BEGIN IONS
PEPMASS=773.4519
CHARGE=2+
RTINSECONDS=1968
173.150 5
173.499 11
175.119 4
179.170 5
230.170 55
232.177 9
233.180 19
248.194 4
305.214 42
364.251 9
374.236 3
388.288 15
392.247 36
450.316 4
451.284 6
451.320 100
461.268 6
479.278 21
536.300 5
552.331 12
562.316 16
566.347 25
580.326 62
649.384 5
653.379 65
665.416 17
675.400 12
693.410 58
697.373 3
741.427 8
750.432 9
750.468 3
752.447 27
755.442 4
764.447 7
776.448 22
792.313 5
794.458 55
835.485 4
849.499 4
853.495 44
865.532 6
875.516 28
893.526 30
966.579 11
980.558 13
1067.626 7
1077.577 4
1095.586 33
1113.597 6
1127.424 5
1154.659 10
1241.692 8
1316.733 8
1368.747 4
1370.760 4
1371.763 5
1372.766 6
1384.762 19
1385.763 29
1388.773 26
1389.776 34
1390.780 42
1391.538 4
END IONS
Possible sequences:
1) [TMTpro]-SSTITVSDK[TMTpro] | 99%
Precursor error: -0.9 ppm
Explained intensity: 67%
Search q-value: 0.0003
Order not fixed by the main ion series: none
Labelled peaks:
- y(1), 451.32
- y(2), 566.35
- y(3), 653.38
- y(4), 752.45
- y(5), 853.50
- y(6), 966.58
- y(7), 1067.63
- y(8), 1154.66
- b(1), 392.25
- b(2), 479.28
- b(3), 580.33
- b(4), 693.41
- b(5), 794.46
- b(6), 893.53
- b(7), 980.56
- b(8), 1095.59
- y(5)-H2O, 835.49
- b(2)-H2O, 461.27
- b(3)-H2O, 562.32
- b(4)-H2O, 675.40
- b(5)-H2O, 776.45
- b(6)-H2O, 875.52
- b(8)-H2O, 1077.58
- a(1), 364.25
- a(2), 451.28
- a(3), 552.33
- a(4), 665.42
- a(6), 865.53
- precursor-H2O²⁺, 764.45
- whole tag, 305.21

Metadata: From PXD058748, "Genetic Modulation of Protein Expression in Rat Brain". Sample organism: Rattus norvegicus. The digesting enzyme was trypsin. The spectra come from Orbitrap Fusion, and fragmentation was by HCD.